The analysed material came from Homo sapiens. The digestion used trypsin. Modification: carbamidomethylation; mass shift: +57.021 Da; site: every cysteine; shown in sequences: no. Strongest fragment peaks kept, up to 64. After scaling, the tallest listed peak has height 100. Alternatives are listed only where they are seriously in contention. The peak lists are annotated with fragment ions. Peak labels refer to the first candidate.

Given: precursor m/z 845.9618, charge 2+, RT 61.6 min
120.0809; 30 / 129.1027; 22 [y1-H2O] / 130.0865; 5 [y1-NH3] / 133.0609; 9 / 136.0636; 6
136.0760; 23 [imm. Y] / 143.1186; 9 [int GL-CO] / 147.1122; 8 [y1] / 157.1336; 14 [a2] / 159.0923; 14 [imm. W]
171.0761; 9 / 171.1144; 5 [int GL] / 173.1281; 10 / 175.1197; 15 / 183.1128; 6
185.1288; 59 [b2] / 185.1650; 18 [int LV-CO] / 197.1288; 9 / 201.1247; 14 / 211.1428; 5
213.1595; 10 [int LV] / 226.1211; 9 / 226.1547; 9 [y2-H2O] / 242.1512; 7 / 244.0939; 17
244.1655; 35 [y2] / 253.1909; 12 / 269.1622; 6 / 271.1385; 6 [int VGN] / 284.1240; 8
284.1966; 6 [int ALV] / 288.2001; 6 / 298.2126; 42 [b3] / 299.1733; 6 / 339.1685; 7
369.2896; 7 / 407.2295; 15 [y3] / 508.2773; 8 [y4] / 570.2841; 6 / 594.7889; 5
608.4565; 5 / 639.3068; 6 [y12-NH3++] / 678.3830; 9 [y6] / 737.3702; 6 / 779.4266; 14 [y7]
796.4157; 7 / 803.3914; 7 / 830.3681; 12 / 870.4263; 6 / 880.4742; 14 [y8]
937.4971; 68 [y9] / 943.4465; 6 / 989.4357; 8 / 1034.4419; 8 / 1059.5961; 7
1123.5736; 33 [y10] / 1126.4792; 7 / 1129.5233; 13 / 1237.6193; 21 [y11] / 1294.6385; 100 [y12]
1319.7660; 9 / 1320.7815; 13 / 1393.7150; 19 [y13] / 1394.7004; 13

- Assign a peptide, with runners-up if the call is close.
  #1 LALVGNWGTTGLTYPK, 99%

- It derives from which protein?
  Dysferlin (DYSF, O75923), residues 888 to 903.